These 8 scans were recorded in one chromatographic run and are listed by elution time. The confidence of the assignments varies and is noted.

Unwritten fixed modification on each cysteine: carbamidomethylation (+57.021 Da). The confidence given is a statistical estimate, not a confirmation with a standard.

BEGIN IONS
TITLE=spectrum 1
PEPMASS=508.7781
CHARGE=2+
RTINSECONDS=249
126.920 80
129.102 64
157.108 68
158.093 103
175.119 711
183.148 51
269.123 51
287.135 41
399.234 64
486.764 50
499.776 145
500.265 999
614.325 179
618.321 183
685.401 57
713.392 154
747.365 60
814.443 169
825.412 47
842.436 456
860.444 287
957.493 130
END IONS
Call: RLETNVER
Confidence: 95%
Modifications: none
Backbone bonds with an ion: 6 of 7
Protein match: Sodium/potassium-transporting ATPase subunit alpha (ATP1A1, A0A2B4SYS5)
Location: 75-82
Taxon: Stylophora pistillata
Measured neutral mass: 1015.542 Da
Order taken from the database: T4-N5
Ions assigned: 157.108 y1-H2O, 158.093 y1-NH3, 175.119 y1, 287.135 y2-NH3, 399.234 b3, 499.776 p-H2O^2, 500.265 p-NH3^2, 614.325 b5, 618.321 y5, 685.401 a6, 713.392 b6, 747.365 y6, 814.443 a7, 825.412 b7-NH3, 842.436 b7, 860.444 y7

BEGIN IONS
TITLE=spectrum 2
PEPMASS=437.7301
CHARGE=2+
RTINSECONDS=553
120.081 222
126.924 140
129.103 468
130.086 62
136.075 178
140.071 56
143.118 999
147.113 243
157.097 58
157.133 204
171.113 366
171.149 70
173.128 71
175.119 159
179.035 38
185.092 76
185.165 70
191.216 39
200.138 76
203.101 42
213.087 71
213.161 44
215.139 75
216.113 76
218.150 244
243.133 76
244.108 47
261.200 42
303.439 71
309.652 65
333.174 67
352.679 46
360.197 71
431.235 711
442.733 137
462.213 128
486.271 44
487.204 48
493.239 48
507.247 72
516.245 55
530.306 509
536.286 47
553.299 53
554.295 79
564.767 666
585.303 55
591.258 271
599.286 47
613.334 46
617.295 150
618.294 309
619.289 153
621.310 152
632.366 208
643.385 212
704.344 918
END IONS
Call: AVLEEDAK
Confidence: 95%
Modifications: none
Backbone bonds with an ion: 6 of 7
Measured neutral mass: 873.446 Da
Order taken from the database: A1-V2
Ions assigned: 129.103 y1-H2O, 130.086 y1-NH3, 143.118 a2, 147.113 y1, 171.113 b2, 200.138 y2-H2O, 218.150 y2, 333.174 y3, 352.679 y6^2, 462.213 y4, 487.204 int(LEED), 591.258 y5, 704.344 y6

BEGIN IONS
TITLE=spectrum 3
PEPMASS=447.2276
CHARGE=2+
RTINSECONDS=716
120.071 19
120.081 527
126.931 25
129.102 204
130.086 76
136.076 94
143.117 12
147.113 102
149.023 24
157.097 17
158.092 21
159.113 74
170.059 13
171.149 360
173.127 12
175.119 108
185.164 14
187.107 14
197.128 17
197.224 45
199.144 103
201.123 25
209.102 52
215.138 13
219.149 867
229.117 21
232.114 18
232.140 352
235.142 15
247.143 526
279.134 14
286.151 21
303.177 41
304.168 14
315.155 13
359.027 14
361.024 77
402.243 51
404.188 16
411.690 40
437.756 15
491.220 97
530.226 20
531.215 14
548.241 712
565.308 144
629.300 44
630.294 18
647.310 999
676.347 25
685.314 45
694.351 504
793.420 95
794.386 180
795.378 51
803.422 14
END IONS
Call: VFVGSGDGR
Confidence: 99%
Modifications: none
Backbone bonds with an ion: 7 of 8
Protein match: Prostaglandin F synthase (P100, A0A2B4RHM9)
Location: 707-715
Taxon: Stylophora pistillata
Measured neutral mass: 892.441 Da
Order taken from the database: G6-D7
Ions assigned: 120.081 immonium F, 129.102 int(VG-CO), 157.097 int(VG), 158.092 y1-NH3, 175.119 y1, 219.149 a2, 232.140 y2, 247.143 b2, 304.168 int(FVG), 315.155 y7-H2O^2, 404.188 y4, 491.220 y5, 530.226 y6-H2O, 531.215 y6-NH3, 548.241 y6, 629.300 y7-H2O, 647.310 y7, 794.386 y8

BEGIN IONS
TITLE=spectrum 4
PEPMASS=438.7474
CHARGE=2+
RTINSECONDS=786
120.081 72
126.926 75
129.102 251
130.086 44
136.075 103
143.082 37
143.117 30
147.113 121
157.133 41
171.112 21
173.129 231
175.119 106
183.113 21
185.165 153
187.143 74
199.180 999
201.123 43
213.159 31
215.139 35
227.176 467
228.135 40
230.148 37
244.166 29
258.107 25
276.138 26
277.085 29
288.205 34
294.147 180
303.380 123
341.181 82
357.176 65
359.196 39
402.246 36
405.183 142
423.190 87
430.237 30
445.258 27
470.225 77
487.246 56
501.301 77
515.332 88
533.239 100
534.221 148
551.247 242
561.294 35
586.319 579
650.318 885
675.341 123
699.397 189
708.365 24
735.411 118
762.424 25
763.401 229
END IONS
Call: LLVQEM(ox)K
Confidence: 98%
Modifications: oxidation on M6
Backbone bonds with an ion: 6 of 6
Protein match: Costars family protein ABRACL (Abracl, A0A2B4RN04)
Location: 9-15
Taxon: Stylophora pistillata
Measured neutral mass: 875.480 Da
Order taken from the database: none
Ions assigned: 129.102 y1-H2O, 130.086 y1-NH3, 147.113 y1, 185.165 int(LV-CO), 199.180 a2, 213.159 int(LV), 227.176 b2, 228.135 int(VQ), 230.148 y2-CH4SO, 258.107 int(QE), 276.138 y2-H2O, 277.085 int(EM(ox)), 294.147 y2, 357.176 int(VQE), 405.183 y3-H2O, 423.190 y3, 430.237 p-NH3^2, 533.239 y4-H2O, 534.221 y4-NH3, 551.247 y4, 586.319 y5-CH4SO, 650.318 y5, 763.401 y6

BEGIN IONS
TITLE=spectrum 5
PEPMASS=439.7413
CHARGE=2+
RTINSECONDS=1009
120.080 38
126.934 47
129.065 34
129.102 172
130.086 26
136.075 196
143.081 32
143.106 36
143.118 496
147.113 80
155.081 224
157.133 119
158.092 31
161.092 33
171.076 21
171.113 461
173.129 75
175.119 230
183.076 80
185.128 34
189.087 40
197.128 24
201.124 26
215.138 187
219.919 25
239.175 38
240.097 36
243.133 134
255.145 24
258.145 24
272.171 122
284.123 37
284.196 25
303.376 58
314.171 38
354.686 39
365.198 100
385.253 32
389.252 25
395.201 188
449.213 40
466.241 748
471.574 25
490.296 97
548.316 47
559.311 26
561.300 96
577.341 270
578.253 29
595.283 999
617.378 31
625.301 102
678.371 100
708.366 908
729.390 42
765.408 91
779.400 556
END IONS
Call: VAIEAGYR
Confidence: 95%
Modifications: none
Backbone bonds with an ion: 6 of 7
Protein match: Alcohol dehydrogenase [NADP(+)] (Akr1a1, A0A2B4SN99)
Location: 33-40
Taxon: Stylophora pistillata
Measured neutral mass: 877.468 Da
Order taken from the database: G6-Y7
Ions assigned: 129.065 int(AG), 136.075 immonium Y, 143.118 a2, 157.133 int(AI-CO), 158.092 y1-NH3, 171.113 b2, 175.119 y1, 185.128 int(AI), 215.138 int(IE-CO), 243.133 int(IE), 284.196 b3, 314.171 int(AIE), 354.686 y6^2, 395.201 y3, 449.213 y4-NH3, 466.241 y4, 578.253 y5-NH3, 595.283 y5, 708.366 y6, 779.400 y7

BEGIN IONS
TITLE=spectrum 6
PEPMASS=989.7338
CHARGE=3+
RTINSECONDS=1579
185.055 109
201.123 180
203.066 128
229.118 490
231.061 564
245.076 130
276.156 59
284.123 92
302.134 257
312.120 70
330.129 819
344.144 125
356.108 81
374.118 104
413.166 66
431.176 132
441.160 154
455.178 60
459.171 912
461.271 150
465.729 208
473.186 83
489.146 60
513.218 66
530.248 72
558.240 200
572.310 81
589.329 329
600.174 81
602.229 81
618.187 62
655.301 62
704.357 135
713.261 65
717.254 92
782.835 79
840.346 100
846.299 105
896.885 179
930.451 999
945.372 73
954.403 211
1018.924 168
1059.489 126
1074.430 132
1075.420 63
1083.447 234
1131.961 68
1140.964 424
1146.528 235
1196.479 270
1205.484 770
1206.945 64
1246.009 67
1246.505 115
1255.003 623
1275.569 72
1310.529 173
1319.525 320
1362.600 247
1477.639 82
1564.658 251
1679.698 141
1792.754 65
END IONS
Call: unidentified
Measured neutral mass: 2966.180 Da

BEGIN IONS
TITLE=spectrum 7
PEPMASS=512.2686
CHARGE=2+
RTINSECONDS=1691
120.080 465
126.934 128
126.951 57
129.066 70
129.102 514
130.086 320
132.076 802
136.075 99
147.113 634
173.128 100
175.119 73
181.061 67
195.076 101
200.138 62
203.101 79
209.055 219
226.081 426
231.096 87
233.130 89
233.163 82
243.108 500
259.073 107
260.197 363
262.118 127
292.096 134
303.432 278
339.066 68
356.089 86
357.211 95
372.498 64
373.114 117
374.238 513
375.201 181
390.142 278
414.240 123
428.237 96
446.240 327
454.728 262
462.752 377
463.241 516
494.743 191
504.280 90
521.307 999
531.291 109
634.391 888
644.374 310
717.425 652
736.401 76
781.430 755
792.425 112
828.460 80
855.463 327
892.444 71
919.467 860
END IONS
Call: NQM(ox)IFNLK
Confidence: 98%
Modifications: oxidation on M3
Backbone bonds with an ion: 6 of 7
Protein match: 97 kDa heat shock protein (HSP110, A0A2B4SKN4)
Location: 54-61
Taxon: Stylophora pistillata
Measured neutral mass: 1022.523 Da
Order taken from the database: N1-Q2
Ions assigned: 120.080 immonium F, 129.102 y1-H2O, 130.086 y1-NH3, 147.113 y1, 226.081 b2-NH3, 243.108 b2, 260.197 y2, 262.118 int(FN), 357.211 y3-NH3, 373.114 b3-NH3, 374.238 y3, 375.201 int(IFN), 390.142 b3, 504.280 y4-NH3, 521.307 y4, 634.391 y5, 717.425 y6-CH4SO, 781.430 y6

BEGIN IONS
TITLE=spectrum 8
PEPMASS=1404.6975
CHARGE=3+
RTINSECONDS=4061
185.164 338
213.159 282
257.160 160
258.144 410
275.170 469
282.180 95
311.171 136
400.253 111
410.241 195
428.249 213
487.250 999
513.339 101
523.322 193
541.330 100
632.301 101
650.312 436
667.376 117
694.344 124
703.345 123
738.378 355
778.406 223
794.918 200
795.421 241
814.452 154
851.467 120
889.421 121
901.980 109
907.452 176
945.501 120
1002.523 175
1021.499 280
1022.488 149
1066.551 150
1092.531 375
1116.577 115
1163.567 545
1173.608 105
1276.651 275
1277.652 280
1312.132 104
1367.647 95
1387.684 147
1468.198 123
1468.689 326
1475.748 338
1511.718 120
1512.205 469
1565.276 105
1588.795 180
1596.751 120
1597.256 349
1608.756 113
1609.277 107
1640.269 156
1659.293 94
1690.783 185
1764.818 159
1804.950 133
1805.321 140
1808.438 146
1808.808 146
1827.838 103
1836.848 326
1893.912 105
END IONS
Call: unidentified
Measured neutral mass: 4211.071 Da

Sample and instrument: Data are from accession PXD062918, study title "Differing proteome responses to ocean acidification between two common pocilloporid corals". Species sampled: Stylophora pistillata. Conditions of this sample: material: whole body tissue; treatment: seawater pCO2 ~940 ppm; time: 62 days; medium: seawater at 28 C; method: Q Exactive HF, label-free. Proteolysis: trypsin. Precursors were fragmented using HCD.